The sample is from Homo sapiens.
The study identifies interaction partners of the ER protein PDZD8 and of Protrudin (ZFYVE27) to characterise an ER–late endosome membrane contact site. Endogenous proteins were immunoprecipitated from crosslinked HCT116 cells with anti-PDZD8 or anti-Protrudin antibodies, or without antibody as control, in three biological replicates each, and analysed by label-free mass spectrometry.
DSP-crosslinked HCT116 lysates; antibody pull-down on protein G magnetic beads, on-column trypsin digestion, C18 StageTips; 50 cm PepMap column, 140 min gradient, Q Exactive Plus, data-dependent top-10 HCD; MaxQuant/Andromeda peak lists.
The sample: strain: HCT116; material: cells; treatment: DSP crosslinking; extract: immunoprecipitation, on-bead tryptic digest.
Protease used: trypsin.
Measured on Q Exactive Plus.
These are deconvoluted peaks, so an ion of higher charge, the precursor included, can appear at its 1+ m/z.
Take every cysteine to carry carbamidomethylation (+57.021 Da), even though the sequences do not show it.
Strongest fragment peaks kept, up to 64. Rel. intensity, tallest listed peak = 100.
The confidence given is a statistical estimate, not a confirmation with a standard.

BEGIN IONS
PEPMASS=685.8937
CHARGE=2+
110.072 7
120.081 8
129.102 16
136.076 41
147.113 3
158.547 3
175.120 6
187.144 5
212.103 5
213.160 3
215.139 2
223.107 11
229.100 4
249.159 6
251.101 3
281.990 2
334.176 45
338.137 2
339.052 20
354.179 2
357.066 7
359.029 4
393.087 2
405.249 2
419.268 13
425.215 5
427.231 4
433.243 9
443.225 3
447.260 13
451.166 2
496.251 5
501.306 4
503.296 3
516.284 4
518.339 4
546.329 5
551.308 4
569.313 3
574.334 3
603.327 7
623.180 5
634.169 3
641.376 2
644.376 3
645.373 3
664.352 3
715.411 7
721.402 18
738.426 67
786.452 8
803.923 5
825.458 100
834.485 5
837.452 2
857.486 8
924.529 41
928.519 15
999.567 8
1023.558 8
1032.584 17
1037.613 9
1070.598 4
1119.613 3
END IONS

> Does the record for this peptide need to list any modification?
No, nothing to report.

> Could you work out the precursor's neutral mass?
1369.773 Da, i.e. (m/z − 1.00728) × 2.

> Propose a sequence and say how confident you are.
LGYLVSPPQQIR (0.99)

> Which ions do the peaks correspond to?
mz,ion
136.076,immonium Y
175.120,y1
213.160,internal-LV
334.176,b3
354.179,internal-PQQ
419.268,a4
433.243,internal-GYLV
447.260,b4
546.329,b5
641.376,y5
721.402,y6-NH3
738.426,y6
825.458,y7
924.529,y8
1037.613,y9

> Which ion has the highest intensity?
For m/z 825.458, the assignment is y7: the last 7 residues (SPPQQIR), charge 1+.

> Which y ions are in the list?
y1, y5, y6, y7, y8 and y9.